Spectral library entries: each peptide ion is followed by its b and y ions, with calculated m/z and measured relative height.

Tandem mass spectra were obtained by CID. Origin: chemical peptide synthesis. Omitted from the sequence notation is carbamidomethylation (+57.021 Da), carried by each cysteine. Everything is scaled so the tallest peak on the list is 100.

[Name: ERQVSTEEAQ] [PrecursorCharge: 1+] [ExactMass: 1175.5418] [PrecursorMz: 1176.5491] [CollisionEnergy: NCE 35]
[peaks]
414.21:1 (b3)
513.28:3 (b4)
600.31:2 (b5)
664.28:1 (y6)
701.36:6 (b6)
830.40:51 (b7)
891.41:3 (y8)
959.44:90 (b8)
1030.48:61 (b9)
1047.51:100 (y9)
//

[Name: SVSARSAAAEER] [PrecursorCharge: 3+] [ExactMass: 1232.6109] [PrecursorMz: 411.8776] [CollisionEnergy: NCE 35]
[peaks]
187.11:8 (b2)
288.14:1 (y5++)
304.16:1 (y2)
330.18:1 (b7++)
401.21:1 (b9++)
433.20:1 (y3)
480.75:2 (y9++)
504.24:2 (y4)
524.26:100 (y10++)
575.28:2 (y5)
//

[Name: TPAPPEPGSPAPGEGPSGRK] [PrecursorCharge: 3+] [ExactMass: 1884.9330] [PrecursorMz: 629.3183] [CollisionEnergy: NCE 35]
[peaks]
199.11:5 (b2)
270.14:16 (b3)
301.17:6 (y6++)
367.20:3 (b4)
442.73:35 (y9++)
447.27:2 (y4)
526.78:6 (y11++)
544.32:8 (y5)
570.29:5 (y12++)
593.29:14 (b6)
598.80:3 (y13++)
601.34:13 (y6)
647.33:44 (y14++)
711.85:3 (y15++)
730.38:3 (y7)
760.38:49 (y16++)
787.41:5 (y8)
808.90:100 (y17++)
834.40:6 (b9)
844.42:29 (y18++)
884.46:14 (y9)
892.95:3 (y19++)
1002.49:17 (b11)
//

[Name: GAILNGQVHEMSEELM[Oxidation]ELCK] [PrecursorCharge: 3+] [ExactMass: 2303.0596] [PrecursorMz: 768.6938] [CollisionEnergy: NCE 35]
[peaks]
242.15:5 (b3)
275.14:2 (y4++)
307.14:10 (y2)
355.23:4 (b4)
405.20:2 (y6++)
420.23:4 (y3)
469.28:6 (b5)
510.27:4 (b10++)
526.30:4 (b6)
534.24:5 (y8++)
549.27:12 (y4)
575.79:4 (b11++)
577.76:6 (y9++)
619.30:7 (b12++)
643.28:4 (y10++)
654.36:4 (b7)
683.82:23 (b13++)
696.31:23 (y5)
707.80:6 (y11++)
748.35:24 (b14++)
753.43:12 (b8)
776.33:2 (y12++)
804.89:8 (b15++)
809.39:15 (y6)
825.86:5 (y13++)
878.41:21 (b16++)
889.89:7 (y14++)
890.48:2 (b9)
918.40:45 (y15++)
938.43:10 (y7)
942.93:14 (b17++)
975.42:100 (y16++)
999.47:27 (b18++)
1019.53:3 (b10)
1031.97:96 (y17++)
1067.47:5 (y8)
1079.48:40 (b19++)
1088.51:9 (y18++)
1124.03:2 (y19++)
1150.57:5 (b11)
1154.51:10 (y9)
1237.60:3 (b12)
1285.55:2 (y10)
1608.77:1 (b15)
//

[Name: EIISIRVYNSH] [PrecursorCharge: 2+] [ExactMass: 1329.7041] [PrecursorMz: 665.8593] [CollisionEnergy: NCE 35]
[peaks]
243.11:26 (y2)
310.15:2 (y5++)
356.22:3 (b3)
357.15:15 (y3)
388.20:2 (y6++)
406.26:1 (b7++)
443.25:4 (b4)
444.74:4 (y7++)
487.79:1 (b8++)
488.25:21 (y8++)
520.22:20 (y4)
544.80:100 (y9++)
556.33:4 (b5)
588.32:6 (b10++)
601.34:24 (y10++)
619.28:19 (y5)
712.44:21 (b6)
775.38:52 (y6)
811.50:24 (b7)
888.47:20 (y7)
974.57:47 (b8)
975.50:92 (y8)
1088.58:89 (y9)
1175.64:78 (b10)
//

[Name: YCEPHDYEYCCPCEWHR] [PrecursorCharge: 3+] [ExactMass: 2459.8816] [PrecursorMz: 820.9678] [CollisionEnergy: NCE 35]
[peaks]
312.18:3 (y2)
324.10:7 (b2)
344.13:4 (b5++)
394.17:2 (y5++)
442.70:9 (y6++)
453.14:7 (b3)
483.18:2 (b7++)
498.26:7 (y3)
522.71:5 (y7++)
547.70:5 (b8++)
550.20:2 (b4)
602.73:11 (y8++)
627.30:7 (y4)
629.23:7 (b9++)
684.26:10 (y9++)
687.26:8 (b5)
709.24:6 (b10++)
748.78:10 (y10++)
787.33:15 (y5)
789.26:24 (b11++)
802.28:100 (b6)
830.31:5 (y11++)
837.79:2 (b12++)
884.38:42 (y6)
887.82:8 (y12++)
917.80:5 (b13++)
956.35:17 (y13++)
965.35:3 (b7)
982.32:4 (b14++)
1004.88:63 (y14++)
1044.41:14 (y7)
1069.40:25 (y15++)
1075.36:2 (b15++)
1094.39:9 (b8)
1143.89:5 (b16++)
1149.42:7 (y16++)
1204.44:5 (y8)
1257.45:8 (b9)
1367.51:4 (y9)
1417.48:3 (b10)
1496.55:1 (y10)
1577.51:3 (b11)
1659.61:1 (y11)
//

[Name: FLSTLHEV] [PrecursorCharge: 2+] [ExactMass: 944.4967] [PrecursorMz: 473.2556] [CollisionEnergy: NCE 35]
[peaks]
247.13:8 (y2)
261.16:37 (b2)
348.19:5 (b3)
384.19:3 (y3)
399.72:3 (y7++)
414.72:5 (b7++)
497.27:4 (y4)
598.32:6 (y5)
685.35:100 (y6)
699.38:2 (b6)
798.44:2 (y7)
828.43:2 (b7)
//

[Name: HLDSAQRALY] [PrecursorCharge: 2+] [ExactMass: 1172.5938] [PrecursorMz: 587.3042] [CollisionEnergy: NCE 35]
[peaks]
182.08:2 (y1)
251.15:47 (b2)
295.17:2 (y2)
366.18:10 (b3)
404.71:9 (b7++)
440.23:38 (b8++)
453.21:3 (b4)
496.77:89 (b9++)
518.77:1 (y9++)
522.30:6 (y4)
524.25:3 (b5)
650.36:6 (y5)
652.30:4 (b6)
721.40:7 (y6)
808.41:36 (b7)
879.44:3 (b8)
923.46:100 (y8)
992.53:2 (b9)
1036.54:27 (y9)
//

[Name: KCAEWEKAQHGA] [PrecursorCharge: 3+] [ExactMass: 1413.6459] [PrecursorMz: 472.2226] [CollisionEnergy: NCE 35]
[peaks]
147.08:3 (y2)
284.14:8 (y3)
289.13:2 (b2)
306.17:6 (y6++)
338.15:2 (b5++)
360.17:2 (b3)
402.67:2 (b6++)
412.19:3 (y4)
463.73:20 (y8++)
466.72:66 (b7++)
483.23:11 (y5)
489.21:5 (b4)
502.24:2 (b8++)
528.25:2 (y9++)
563.77:21 (y10++)
566.27:10 (b9++)
611.33:9 (y6)
634.80:58 (b10++)
643.78:100 (y11++)
663.31:3 (b11++)
675.29:5 (b5)
740.37:3 (y7)
804.33:8 (b6)
926.45:1 (y8)
1003.47:1 (b8)
//